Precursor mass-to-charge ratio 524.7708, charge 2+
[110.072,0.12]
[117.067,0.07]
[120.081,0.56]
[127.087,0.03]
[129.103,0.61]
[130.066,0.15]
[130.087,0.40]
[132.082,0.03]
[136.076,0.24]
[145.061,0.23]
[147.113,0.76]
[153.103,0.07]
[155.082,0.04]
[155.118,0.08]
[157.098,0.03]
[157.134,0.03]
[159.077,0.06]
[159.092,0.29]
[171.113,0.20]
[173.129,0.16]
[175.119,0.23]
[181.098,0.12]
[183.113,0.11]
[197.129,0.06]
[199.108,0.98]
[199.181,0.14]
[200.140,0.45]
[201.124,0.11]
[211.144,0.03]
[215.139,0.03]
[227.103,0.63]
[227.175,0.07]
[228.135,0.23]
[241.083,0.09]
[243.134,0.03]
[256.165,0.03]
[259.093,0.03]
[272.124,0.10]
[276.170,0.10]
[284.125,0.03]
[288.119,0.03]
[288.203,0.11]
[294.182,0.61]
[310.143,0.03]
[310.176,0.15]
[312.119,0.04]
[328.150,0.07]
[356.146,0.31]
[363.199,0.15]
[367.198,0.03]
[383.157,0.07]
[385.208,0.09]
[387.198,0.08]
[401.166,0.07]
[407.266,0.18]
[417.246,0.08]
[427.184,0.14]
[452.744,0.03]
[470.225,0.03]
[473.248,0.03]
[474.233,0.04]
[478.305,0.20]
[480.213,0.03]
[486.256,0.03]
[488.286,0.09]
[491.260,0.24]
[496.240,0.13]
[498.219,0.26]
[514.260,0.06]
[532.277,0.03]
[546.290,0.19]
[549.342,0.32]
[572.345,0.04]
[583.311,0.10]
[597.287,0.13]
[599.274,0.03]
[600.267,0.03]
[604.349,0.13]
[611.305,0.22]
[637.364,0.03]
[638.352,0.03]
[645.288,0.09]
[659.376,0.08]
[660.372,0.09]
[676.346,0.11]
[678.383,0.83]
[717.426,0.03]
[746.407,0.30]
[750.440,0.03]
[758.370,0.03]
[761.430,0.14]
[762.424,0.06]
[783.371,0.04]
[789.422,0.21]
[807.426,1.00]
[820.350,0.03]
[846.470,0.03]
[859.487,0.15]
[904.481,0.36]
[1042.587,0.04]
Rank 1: [Carbamyl]-TPEEAALFK
Confidence in the match: 99%
Modifications: carbamylation on the N-terminus | Elemental formula: C47H73N11O16 | Calculated monoisotopic mass: 1047.5237 Da | Precursor mass error: +3.2 ppm | Intensity explained: 48% | Backbone bonds with an ion: 8 of 8 | Source protein: E3 SUMO-protein ligase RanBP2 (RANBP2, P49792) | Location: 1287-1295 | Precursor neutral mass: 1047.527 Da | Stretches of unproven order: none
Explained peaks:
117.067	a1
120.081	immonium F
129.103	y1-H2O
130.087	y1-NH3
145.061	b1
147.113	y1
256.165	internal AAL
272.124	internal EAA
276.170	y2-H2O
294.182	y2
356.146	internal PEE
385.208	internal EAAL
401.166	internal EEAA
407.266	y3
427.184	internal PEEA
452.744	y8^2
478.305	y4
498.219	internal PEEAA
549.342	y5
611.305	internal PEEAAL
660.372	y6-H2O
678.383	y6
789.422	y7-H2O
807.426	y7
904.481	y8

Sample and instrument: The sample under study is from Homo sapiens. Conditions of this sample: strain: HEK293T; material: cells; method: Q Exactive, data-dependent MS/MS. Protein digestion was performed with trypsin. MS/MS fragmentation: HCD.